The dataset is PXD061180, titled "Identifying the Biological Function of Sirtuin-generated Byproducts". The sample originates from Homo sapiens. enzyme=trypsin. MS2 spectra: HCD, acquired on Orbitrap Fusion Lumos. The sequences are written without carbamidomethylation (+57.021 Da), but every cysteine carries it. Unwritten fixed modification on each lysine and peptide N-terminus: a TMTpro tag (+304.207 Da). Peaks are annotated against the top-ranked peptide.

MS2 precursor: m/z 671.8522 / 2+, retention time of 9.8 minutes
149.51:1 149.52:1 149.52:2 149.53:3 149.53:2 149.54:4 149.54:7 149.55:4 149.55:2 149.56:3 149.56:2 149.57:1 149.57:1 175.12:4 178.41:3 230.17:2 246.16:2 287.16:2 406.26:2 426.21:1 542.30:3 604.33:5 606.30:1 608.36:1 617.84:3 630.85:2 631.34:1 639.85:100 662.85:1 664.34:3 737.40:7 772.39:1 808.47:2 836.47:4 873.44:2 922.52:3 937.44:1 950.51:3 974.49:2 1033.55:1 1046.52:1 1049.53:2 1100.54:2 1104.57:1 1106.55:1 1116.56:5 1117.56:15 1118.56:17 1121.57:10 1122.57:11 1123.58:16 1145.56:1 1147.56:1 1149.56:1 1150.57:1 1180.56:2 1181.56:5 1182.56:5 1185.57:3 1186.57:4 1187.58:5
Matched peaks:
mz,ion
175.12,y1 +R
246.16,y2 +A
606.30,y5 +VNM(ox)
937.44,y8 +TTE
406.26,b1 +T
608.36,b3 +TT
737.40,b4 +E
836.47,b5 +V
950.51,b6 +N
542.30,y5-CH4SO
772.39,y7-CH4SO
873.44,y8-CH4SO
1033.55,b7-CH4SO
1150.57,b8-H2O
808.47,a5
922.52,a6
639.85,parent-CH4SO++
662.85,parent-H2O++
Possible sequences: {"TTTEVNM(ox)AR": "highly likely, 90%"}
Mods: oxidation on M7 | Formula: C48[13C]7H96N14[15N]2O20S | Mass error: +1.1 ppm | Backbone bonds with an ion: 7 of 8 | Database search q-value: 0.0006 | From protein: Prefoldin subunit 3 (VBP1, P61758) | Position in protein: 170-178 | Observed mass: 1341.690 Da | Termini: one end was not made by the enzyme